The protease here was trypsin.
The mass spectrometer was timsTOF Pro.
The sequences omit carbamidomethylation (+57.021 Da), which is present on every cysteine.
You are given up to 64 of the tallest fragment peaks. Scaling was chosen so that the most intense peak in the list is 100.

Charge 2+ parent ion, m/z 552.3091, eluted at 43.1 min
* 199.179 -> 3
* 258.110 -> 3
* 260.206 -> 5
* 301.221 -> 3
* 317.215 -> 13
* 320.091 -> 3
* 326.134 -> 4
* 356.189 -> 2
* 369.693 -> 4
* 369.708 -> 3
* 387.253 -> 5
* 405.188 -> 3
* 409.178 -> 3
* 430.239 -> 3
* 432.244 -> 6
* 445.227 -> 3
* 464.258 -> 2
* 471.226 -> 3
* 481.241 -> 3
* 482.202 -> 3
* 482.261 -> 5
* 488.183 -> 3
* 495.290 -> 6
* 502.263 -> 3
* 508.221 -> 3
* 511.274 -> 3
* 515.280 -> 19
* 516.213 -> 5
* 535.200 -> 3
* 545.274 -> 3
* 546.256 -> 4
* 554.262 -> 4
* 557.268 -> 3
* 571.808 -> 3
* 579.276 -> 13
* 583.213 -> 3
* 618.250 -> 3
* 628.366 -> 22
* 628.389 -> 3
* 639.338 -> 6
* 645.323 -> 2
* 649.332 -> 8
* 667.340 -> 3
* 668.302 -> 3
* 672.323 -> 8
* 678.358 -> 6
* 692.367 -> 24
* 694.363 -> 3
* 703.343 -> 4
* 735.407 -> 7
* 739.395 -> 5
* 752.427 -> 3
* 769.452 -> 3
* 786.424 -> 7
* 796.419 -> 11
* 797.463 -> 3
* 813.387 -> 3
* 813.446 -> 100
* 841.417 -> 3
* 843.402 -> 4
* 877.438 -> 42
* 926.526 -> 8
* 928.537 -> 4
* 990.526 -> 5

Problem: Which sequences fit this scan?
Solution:
#1 IIGQLM(+15.99)DGLK - very strong, 99%

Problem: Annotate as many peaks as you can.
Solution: 317.215 (y3), 432.244 (y4), 579.276 (y5), 692.367 (y6), 877.438 (y8), 990.526 (y9), 515.280 (y5-CH4SO), 628.366 (y6-CH4SO), 813.446 (y8-CH4SO), 926.526 (y9-CH4SO), 199.179 (a2), 320.091 (int M(+15.99)DG)

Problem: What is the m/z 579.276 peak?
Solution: Assignment for m/z 579.276: y5, i.e. the last 5 residues (MDGLK), charge 1+.

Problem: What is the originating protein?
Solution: Ectonucleotide pyrophosphatase/phosphodiesterase 2 (enpp2, A0A8C7RPN8, Oncorhynchus mykiss), residues 320 to 329; it is shared, with other genes numbering 3.

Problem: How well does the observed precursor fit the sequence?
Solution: Referenced to the computed m/z of 552.3101, the error is -1.8 ppm.

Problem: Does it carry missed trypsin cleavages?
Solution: No site was missed.